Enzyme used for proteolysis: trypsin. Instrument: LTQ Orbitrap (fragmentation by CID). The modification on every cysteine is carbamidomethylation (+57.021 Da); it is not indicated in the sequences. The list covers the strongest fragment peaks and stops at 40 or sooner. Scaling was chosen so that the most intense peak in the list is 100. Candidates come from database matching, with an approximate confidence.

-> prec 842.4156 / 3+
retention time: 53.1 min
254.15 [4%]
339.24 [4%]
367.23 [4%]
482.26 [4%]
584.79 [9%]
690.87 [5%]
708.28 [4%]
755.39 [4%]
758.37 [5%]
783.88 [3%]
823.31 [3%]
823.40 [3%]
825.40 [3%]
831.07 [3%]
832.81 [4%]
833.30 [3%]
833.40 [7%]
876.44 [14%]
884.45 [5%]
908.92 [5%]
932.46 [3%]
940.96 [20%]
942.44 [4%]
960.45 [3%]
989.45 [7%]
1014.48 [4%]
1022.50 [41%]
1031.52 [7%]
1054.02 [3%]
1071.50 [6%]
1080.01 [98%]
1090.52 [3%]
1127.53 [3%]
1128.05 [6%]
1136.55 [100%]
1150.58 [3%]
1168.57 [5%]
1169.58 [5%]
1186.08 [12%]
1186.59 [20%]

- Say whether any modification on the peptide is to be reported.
  No, none.

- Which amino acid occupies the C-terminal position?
  Lysine, i.e. K.

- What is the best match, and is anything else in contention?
  GPVIDYENQELVHFFFNELSK, probability 0.99

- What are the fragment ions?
  y_18^2+ 1136.55 | y_17^2+ 1080.01 | y_16^2+ 1022.50 | y_15^2+ 940.96 | y_19^2+ iso1 1186.59 | y_14^2+ 876.44 | y_19^2+ 1186.08 | y_9^2+ 584.79 | y_8 1031.52 | y_17-NH3^2+ 1071.50 | y_18-NH3^2+ 1128.05 | y_9 iso1 1169.58 | y_9 1168.57 | y_11^2+ 690.87 | y_7 884.45 | a_4 339.24 | b_4 367.23 | y_8-NH3 1014.48 | b_5 482.26 | b_3 254.15 | y_12^2+ 755.39 | y_9-H2O 1150.58

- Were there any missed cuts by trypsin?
  It has none.

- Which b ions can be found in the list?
  b3, b4 and b5.

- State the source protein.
  Aminoacyltransferase FemA (femA, P0A0A5), residues 75 to 95 (other genes whose proteins hold it: 2).